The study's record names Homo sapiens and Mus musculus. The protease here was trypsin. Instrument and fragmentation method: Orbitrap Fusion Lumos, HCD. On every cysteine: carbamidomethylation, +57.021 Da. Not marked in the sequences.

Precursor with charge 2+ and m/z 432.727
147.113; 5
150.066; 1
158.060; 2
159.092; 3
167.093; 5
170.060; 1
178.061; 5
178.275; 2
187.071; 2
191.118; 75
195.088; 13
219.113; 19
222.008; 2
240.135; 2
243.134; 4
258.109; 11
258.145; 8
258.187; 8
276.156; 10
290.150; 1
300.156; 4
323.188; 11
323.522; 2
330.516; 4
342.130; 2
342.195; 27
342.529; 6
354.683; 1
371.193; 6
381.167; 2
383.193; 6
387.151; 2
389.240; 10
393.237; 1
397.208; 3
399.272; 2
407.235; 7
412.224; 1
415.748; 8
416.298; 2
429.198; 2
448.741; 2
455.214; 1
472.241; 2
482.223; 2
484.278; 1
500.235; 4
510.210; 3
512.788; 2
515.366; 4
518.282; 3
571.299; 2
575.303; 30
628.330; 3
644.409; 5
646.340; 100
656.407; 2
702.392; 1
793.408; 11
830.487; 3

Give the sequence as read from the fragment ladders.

At charge 2+, a precursor m/z of 432.727 gives a neutral mass of 863.439 Da.

y fragments, read from the C-terminus, starting with one water and one proton (19.018):
y1 147.113: +128.095 = K
y2 276.156: +129.043 = E
y3 389.240: +113.084 = L/I
y4 518.282: +129.042 = E
y5 575.303: +57.021 = G
y6 646.340: +71.037 = A
y7 793.408: +147.068 = F
Step from the final y ion to the whole peptide (MH+): 71.04 = A

b ions read from the N-terminal end; the starting point is a proton (1.007):
b2 219.113: +218.106 = perhaps A + F (order unknown)
b3 290.150: +71.037 = A

The spectrum is assigned to AFAGELEK, calculated mass 863.439 Da. The mass differences alone cannot distinguish L from I.

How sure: very high
Peaks accounted for: 147.113 [y1] | 187.071 [internal GE] | 191.118 [a2] | 219.113 [b2] | 243.134 [internal EL] | 258.109 [internal AGE] | 258.145 [y2-H2O] | 276.156 [y2] | 290.150 [b3] | 300.156 [internal GEL] | 371.193 [internal AGEL] | 389.240 [y3] | 397.208 [y7(2+)] | 429.198 [internal GELE] | 518.282 [y4] | 575.303 [y5] | 628.330 [y6-H2O] | 646.340 [y6] | 793.408 [y7]